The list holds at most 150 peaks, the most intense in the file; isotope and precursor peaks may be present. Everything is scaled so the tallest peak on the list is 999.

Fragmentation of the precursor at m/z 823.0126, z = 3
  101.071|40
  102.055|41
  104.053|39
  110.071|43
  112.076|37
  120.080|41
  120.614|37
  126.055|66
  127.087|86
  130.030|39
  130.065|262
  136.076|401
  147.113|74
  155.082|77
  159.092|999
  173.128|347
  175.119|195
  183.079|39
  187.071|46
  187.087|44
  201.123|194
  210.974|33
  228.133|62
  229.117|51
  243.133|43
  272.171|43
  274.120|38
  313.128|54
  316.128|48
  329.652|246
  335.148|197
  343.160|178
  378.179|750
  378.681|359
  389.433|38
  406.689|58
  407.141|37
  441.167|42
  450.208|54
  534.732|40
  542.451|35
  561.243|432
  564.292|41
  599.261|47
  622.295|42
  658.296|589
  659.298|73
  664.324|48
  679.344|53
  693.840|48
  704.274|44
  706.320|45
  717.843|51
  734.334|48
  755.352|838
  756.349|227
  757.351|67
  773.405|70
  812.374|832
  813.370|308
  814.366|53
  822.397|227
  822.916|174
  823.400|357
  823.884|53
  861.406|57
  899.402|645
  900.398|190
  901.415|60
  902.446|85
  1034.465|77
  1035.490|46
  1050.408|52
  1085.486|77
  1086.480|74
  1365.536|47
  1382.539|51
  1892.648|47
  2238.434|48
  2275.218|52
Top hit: SIYC[Carbamidomethyl]TVNNDEGEWSGPPPEC[Carbamidomethyl]R (confidence 90%)
Modifications: carbamidomethylation on C4 and carbamidomethylation on C20
Formula: C103H151N29O38S2
Monoisotopic mass: 2466.0216 Da
Matched intensity: 71%
Cleavages seen: 9 of 20
Protein: Complement decay-accelerating factor (CD55, P08174)
Position in protein: 264-284
Taxon: Homo sapiens
Order not fixed by the main ion series: S1-I2, Y3-E12, P18-E19
Peak identities:
  159.09 immonium W
  755.35 y6+
  812.37 y7+
  378.18 y6++
  899.40 y8+
  658.30 y5+
  561.24 y4+
  136.08 immonium Y
  378.68 y6++ 13C
  173.13 a2+
  329.65 y5++
  756.35 y6+ 13C
  335.15 y2+
  175.12 y1+
  201.12 b2+
  900.40 y8+ 13C
  127.09 internal GP-CO
  155.08 internal GP
  1085.49 y9+
  1086.48 y9+ 13C
  659.30 y5+ 13C
  757.35 y6+ 13C2
  406.69 y7++
  450.21 y8++
  1050.41 b9-NH3+
  1382.54 b12+
  316.13 internal EW
  1365.54 b12-NH3+
  599.26 y10-NH3++
  187.07 internal EG
  706.32 b6-H2O+
  102.06 immonium E
  534.73 y9-NH3++
  274.12 internal WS

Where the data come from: The sample is from Homo sapiens. Sample details: material: colorectal tissue, microdissected cells (FFPE); clinical group: cancer. Tandem mass spectra were obtained by HCD.